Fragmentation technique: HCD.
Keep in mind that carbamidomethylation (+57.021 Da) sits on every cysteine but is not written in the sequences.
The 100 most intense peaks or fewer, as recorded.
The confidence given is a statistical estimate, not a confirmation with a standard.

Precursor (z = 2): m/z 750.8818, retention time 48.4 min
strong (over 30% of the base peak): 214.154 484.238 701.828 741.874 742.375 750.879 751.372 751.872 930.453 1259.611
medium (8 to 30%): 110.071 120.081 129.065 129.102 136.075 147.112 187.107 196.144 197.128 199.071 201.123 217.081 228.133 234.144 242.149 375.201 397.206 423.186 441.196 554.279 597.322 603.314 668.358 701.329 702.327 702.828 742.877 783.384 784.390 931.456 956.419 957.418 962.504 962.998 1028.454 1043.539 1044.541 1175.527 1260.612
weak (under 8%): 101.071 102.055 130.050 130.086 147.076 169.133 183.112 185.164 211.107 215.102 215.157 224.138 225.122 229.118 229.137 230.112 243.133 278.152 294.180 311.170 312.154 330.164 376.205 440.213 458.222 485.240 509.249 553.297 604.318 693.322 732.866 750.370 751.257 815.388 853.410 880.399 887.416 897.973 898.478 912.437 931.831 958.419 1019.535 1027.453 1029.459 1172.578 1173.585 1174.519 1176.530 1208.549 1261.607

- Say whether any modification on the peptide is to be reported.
  No.

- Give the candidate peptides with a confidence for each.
  QISELFDAISYSK
Estimated confidence: 99%

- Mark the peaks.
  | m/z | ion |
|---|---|
| 147.112 | y(1) |
| 234.144 | y(2) |
| 397.206 | y(3) |
| 484.238 | y(4) |
| 597.322 | y(5) |
| 668.358 | y(6) |
| 783.384 | y(7) |
| 930.453 | y(8) |
| 1043.539 | y(9) |
| 1172.578 | y(10) |
| 1259.611 | y(11) |
| 242.149 | b(2) |
| 458.222 | b(4) |
| 129.102 | y(1)-H2O |
| 130.086 | y(1)-NH3 |
| 912.437 | y(8)-H2O |
| 224.138 | b(2)-H2O |
| 225.122 | b(2)-NH3 |
| 311.170 | b(3)-H2O |
| 312.154 | b(3)-NH3 |
| 440.213 | b(4)-H2O |
| 441.196 | b(4)-NH3 |
| 553.297 | b(5)-H2O |
| 554.279 | b(5)-NH3 |
| 815.388 | b(7)-H2O |
| 887.416 | b(8)-NH3 |
| 101.071 | a(1) |
| 214.154 | a(2) |
| 741.874 | parent-H2O++ |
| 750.879 | parent++ |
| 183.112 | int. IS-H2O |
| 199.071 | int. SE-H2O |
| 201.123 | int. IS |
| 217.081 | int. SE |
| 243.133 | int. EL |
| 330.164 | int. ISE |
| 102.055 | E immonium |
| 120.081 | F immonium |
| 136.075 | Y immonium |
| 215.157 | a(2) 13C |
| 485.240 | y(4) 13C |
| 742.375 | parent-H2O++ 13C |
| 742.877 | parent-H2O++ 13C2 |
| 784.390 | y(7) 13C |
| 931.456 | y(8) 13C |
| 1044.541 | y(9) 13C |
| 1173.585 | y(10) 13C |
| 1260.612 | y(11) 13C |
| 1261.607 | y(11) 13C2 |